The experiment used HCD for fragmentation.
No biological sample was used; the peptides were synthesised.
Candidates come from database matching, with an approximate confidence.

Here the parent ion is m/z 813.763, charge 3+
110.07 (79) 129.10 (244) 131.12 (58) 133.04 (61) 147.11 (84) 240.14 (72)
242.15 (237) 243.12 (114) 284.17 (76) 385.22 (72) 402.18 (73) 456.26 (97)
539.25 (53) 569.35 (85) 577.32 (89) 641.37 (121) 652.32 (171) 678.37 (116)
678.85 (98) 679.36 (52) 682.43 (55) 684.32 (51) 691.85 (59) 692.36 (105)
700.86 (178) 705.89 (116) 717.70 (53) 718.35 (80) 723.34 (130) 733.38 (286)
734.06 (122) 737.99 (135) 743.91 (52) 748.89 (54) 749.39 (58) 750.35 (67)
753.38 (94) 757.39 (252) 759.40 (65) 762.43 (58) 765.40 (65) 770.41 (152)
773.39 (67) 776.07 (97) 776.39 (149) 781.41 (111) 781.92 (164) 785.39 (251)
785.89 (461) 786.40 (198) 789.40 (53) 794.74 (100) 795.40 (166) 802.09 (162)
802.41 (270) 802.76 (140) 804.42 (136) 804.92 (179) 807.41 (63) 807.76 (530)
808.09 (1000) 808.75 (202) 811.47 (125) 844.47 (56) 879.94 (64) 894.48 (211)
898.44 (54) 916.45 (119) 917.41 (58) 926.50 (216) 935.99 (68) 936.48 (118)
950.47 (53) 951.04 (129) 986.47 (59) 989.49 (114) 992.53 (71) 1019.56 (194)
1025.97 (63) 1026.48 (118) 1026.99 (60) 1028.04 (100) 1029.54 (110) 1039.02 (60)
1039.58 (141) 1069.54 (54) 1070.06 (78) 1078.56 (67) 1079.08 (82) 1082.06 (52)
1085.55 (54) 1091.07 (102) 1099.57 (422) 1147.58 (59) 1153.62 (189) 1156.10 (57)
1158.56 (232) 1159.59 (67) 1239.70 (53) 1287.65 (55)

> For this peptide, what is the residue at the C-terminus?
K, lysine.

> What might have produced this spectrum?
LQC[Carbamidomethyl]HITYLEKNLDELLATHK (confidence 0.99)

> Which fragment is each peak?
{"110.07": "imm(H)", "129.10": "y1-18", "133.04": "imm(C(cam))", "147.11": "y1", "242.15": "b2", "284.17": "y2", "385.22": "y3", "402.18": "b3", "456.26": "y4", "539.25": "b4", "569.35": "y5", "577.32": "y10^2", "641.37": "y11^2", "652.32": "b5", "682.43": "y6", "691.85": "b11-18^2", "692.36": "b11-17^2", "700.86": "b11^2", "705.89": "y12^2", "733.38": "y18^3", "748.89": "b12-17^2", "749.39": "b12-17^2 13C", "753.38": "b6", "757.39": "b12^2", "762.43": "y13^2", "776.07": "y19^3", "807.76": "p-18^3", "808.09": "p-17^3", "811.47": "y7", "894.48": "y15^2", "898.44": "b7-18", "916.45": "b7", "926.50": "y8", "935.99": "b15^2", "951.04": "y16^2", "992.53": "b16^2", "1019.56": "y17^2", "1028.04": "b17^2", "1029.54": "b8", "1039.58": "y9", "1069.54": "b18-18^2", "1070.06": "b18-17^2", "1078.56": "b18^2", "1091.07": "y18-17^2", "1099.57": "y18^2", "1153.62": "y10", "1158.56": "b9"}